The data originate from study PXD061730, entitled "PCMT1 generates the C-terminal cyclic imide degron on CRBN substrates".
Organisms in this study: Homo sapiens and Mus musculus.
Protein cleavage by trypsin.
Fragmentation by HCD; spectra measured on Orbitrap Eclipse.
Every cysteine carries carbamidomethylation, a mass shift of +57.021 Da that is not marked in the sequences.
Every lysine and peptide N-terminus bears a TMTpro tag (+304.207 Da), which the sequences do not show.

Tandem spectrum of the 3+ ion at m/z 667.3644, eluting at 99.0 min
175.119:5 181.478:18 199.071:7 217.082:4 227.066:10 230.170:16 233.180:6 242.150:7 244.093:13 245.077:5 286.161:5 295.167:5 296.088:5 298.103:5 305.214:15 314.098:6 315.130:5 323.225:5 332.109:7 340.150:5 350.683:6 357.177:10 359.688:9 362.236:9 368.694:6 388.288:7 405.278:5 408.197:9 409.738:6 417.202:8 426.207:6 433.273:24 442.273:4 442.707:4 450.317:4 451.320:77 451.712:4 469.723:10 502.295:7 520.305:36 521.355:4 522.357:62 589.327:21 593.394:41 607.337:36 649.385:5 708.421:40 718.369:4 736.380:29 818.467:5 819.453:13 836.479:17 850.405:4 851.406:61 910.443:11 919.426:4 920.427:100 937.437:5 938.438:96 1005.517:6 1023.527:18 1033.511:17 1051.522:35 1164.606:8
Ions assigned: 451.320 y1 +K; 522.357 y2 +A; 593.394 y3 +A; 708.421 y4 +D; 836.479 y5 +Q; 362.236 b1 +G; 433.273 b2 +A; 520.305 b3 +S; 607.337 b4 +S; 736.380 b5 +E; 851.406 b6 +D; 938.438 b7 +S; 1051.522 b8 +L; 1164.606 b9 +L; 818.467 y5-H2O; 819.453 y5-NH3; 409.738 y5-H2O^2; 502.295 b3-H2O; 589.327 b4-H2O; 718.369 b5-H2O; 920.427 b7-H2O; 1033.511 b8-H2O; 405.278 a2; 910.443 a7; 1023.527 a8; 199.071 SE-H2O internal; 217.082 SE internal; 227.066 ED-H2O internal; 242.150 LQ internal; 244.093 QD internal; 245.077 ED internal; 314.098 SED-H2O internal; 315.130 QDA internal; 332.109 SED internal; 357.177 LQD internal; 305.214 whole tag
Putative IDs:
1. GASSEDSLLQDAAK: 99%
Chemical formula: C72[13C]14H144N18[15N]4O31
Mass error: -0.3 ppm
Explained intensity: 83%
Backbone bonds with an ion: 13 of 13
Protein match: Ubiquitin carboxyl-terminal hydrolase isozyme L1 (Uchl1, Q9R0P9)
Location: 186-199
Organism: Mus musculus
Specificity: one end was not made by the enzyme
Order not shown by the fragments: none